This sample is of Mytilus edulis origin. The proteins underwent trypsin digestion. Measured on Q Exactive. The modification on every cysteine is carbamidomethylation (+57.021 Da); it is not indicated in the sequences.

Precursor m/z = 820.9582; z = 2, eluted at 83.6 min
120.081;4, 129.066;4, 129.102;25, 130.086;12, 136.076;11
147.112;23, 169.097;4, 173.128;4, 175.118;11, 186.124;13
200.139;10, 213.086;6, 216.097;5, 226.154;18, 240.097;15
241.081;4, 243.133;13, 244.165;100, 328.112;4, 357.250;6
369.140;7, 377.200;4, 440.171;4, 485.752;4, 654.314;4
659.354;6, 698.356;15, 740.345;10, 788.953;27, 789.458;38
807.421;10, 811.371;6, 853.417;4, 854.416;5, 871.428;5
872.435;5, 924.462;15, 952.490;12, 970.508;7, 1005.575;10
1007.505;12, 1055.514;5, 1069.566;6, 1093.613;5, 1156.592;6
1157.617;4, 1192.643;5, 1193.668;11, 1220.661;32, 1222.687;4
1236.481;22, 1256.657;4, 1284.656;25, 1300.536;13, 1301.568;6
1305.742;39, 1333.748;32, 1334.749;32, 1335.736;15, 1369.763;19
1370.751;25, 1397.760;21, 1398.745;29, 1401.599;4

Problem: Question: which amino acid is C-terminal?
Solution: Lysine (K).

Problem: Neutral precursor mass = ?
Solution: 1639.902 Da, which is the difference m/z − 1.00728 multiplied by 2.

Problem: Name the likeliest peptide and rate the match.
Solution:
* EM(+15.99)LLRPDVVSQIPK (very likely, 95%)

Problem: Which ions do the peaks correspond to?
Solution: 129.10 -> y1-H2O | 130.09 -> y1-NH3 | 147.11 -> y1 | 213.09 -> b2-CH4SO | 226.15 -> y2-H2O | 244.17 -> y2 | 357.25 -> y3 | 485.75 -> b8^2 | 659.35 -> b5 | 788.95 -> precursor-CH4SO^2 | 789.46 -> precursor-CH4SO^2 isotope | 853.42 -> b7-H2O | 854.42 -> b7-NH3 | 871.43 -> b7 | 872.44 -> b7 isotope | 952.49 -> b8-H2O | 970.51 -> b8 | 1005.58 -> b9-CH4SO | 1069.57 -> b9 | 1156.59 -> b10 | 1220.66 -> b11-CH4SO | 1256.66 -> a11 | 1284.66 -> b11 | 1333.75 -> b12-CH4SO | 1334.75 -> b12-CH4SO isotope | 1397.76 -> b12

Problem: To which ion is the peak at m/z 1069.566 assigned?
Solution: For m/z 1069.566, the assignment is b9: the first 9 residues (EMLLRPDVV), charge 1+.